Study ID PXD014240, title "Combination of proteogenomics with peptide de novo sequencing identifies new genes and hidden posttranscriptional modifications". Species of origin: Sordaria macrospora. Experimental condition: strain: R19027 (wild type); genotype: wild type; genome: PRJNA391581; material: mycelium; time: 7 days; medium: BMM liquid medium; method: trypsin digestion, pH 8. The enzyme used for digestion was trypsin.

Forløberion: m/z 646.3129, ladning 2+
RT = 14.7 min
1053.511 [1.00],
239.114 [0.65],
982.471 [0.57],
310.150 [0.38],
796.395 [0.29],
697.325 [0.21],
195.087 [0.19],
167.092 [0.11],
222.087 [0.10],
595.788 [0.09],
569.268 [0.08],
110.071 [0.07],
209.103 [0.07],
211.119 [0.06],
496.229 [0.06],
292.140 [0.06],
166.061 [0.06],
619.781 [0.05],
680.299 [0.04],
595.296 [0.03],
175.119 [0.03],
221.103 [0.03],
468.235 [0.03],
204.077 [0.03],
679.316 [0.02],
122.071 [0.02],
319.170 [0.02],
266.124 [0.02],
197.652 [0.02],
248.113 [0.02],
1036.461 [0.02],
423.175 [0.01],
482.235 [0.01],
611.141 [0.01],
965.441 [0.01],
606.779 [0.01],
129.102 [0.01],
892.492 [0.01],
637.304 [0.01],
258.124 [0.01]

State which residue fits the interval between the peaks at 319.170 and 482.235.
The spacing of 163.065 matches tyrosine (Y), whose residue mass is 163.063.

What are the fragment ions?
{"110.071": "immonium H", "175.119": "y1", "209.103": "int(HA)", "211.119": "a2", "221.103": "b2-H2O", "239.114": "b2", "258.124": "int(AW)", "292.140": "b3-H2O", "310.150": "b3", "319.170": "y3", "468.235": "a4", "482.235": "y4", "496.229": "b4", "569.268": "y5", "595.296": "b5", "595.788": "y10^2+", "637.304": "precursor-H2O^2+", "679.316": "y6-H2O", "680.299": "y6-NH3", "697.325": "y6", "796.395": "y7", "965.441": "y8-NH3", "982.471": "y8", "1053.511": "y9"}

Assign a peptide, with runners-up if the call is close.
THAWVQSYGSR 0.99

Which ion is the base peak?
m/z 1053.511 is due to y9, that is, the last 9 residues (AWVQSYGSR), charge 1+.

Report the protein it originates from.
5-methyltetrahydropteroyltriglutamate--homocysteine S-methyltransferase (SMACR_05345, A0A8S8ZWH3), residues 515 to 525.